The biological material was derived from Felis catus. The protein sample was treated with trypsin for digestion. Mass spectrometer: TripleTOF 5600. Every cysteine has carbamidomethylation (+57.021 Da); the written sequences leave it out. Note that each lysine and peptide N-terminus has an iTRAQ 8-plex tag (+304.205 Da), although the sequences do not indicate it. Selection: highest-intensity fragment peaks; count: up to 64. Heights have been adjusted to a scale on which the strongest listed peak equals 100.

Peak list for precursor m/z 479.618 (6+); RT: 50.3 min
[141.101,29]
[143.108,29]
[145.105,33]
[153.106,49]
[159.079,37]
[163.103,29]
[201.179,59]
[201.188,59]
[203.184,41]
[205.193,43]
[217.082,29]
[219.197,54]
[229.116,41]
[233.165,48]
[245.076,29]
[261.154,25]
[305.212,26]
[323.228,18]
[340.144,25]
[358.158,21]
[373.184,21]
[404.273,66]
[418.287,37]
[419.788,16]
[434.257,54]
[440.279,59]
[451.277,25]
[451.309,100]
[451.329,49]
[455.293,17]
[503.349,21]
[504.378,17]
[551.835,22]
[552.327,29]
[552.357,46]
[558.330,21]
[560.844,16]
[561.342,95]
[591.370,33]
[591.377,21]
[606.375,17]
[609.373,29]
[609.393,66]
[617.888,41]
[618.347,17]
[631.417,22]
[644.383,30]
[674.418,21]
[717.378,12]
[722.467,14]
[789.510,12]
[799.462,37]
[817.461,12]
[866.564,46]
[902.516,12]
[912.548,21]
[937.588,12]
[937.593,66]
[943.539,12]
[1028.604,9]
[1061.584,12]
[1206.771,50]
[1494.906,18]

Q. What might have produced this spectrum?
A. EKAPSIIFIDELDAIGTK
Match confidence: almost certain, 99%

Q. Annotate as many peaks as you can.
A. 451.309 [y1]; 552.357 [y2]; 609.393 [y3]; 722.467 [y4]; 434.257 [b1]; 866.564 [b2]; 937.593 [b3]; 561.342 [b5++]; 617.888 [b6++]; 674.418 [b7++]; 1494.906 [b8]; 591.377 [y3-H2O]; 552.327 [b5-H2O++]; 609.373 [b6-NH3++]; 358.158 [IDE internal]; 558.330 [PSIIF internal]; 305.212 [whole tag]

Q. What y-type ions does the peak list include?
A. y1, y2, y3 and y4.